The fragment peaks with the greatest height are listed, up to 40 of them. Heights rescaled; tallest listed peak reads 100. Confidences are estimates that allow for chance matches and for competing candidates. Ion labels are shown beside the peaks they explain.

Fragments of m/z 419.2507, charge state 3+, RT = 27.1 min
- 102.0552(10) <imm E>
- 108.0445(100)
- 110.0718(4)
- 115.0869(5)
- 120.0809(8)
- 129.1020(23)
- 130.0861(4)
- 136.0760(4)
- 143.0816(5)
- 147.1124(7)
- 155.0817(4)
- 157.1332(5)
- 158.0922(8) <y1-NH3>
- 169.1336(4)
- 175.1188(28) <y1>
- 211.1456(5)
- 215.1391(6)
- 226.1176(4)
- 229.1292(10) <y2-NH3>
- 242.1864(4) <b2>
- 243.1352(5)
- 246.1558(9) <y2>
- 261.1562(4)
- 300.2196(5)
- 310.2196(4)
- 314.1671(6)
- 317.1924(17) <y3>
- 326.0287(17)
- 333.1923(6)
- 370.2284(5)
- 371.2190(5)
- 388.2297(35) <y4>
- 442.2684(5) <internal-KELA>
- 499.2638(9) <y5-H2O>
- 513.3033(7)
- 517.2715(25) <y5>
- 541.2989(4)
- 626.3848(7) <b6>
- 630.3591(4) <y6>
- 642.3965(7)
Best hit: LKELAALEAAAR
Conf.: 0.98
Elemental formula: C55H98N16O17
Error: +0.5 ppm
Explained intensity: 39%
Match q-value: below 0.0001
From protein: Cyclic nucleotide-gated channel beta-1 (Cngb1, E1AZ71)
Protein positions: 1212-1223
Species: Mus musculus
Stretches of unproven order: L1-K2, E3-A6

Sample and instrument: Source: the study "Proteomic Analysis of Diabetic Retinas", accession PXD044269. Material from Mus musculus was analysed. Sample conditions: strain: C57BL/6J; material: retina; extract: global proteome (no glycan enrichment). Proteolytic enzyme: trypsin. Instrument: LTQ Orbitrap Velos; fragmentation: HCD.